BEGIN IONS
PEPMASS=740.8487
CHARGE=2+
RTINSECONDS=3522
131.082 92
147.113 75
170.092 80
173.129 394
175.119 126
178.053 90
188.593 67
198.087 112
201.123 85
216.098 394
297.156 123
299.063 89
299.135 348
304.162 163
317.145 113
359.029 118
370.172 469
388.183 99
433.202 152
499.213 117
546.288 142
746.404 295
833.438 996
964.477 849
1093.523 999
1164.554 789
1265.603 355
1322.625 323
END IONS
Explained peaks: 175.119 is y1, 304.162 is y2, 433.202 is y3, 546.288 is y4, 746.404 is y6, 833.438 is y7, 964.477 is y8, 1093.523 is y9, 1164.554 is y10, 1265.603 is y11, 1322.625 is y12, 216.098 is b2, 317.145 is b3, 388.183 is b4, 198.087 is b2-18, 299.135 is b3-18, 370.172 is b4-18, 499.213 is b5-18, 131.082 is a1, 173.129 is internal-SI-28, 201.123 is internal-SI
Top hit: (+57.02)-TGTAEMSSILEER - moderate, 80%
Observed mass: 1479.683 Da

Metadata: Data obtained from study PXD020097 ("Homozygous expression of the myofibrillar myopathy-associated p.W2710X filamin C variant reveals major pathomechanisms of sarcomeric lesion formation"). Material from Mus musculus was analysed. Laser microdissection of type I and II soleus fiber sarcoplasm; formic acid lysis, reduction/alkylation, tryptic digestion; ~200 ng peptides on UltiMate 3000 nano LC coupled to Q Exactive, label-free DDA; Mascot search, spectral counting. Sample details: material: soleus muscle fiber sarcoplasm, laser-microdissected; extract: tryptic digest. Protein cleavage by trypsin. Spectra from Q Exactive.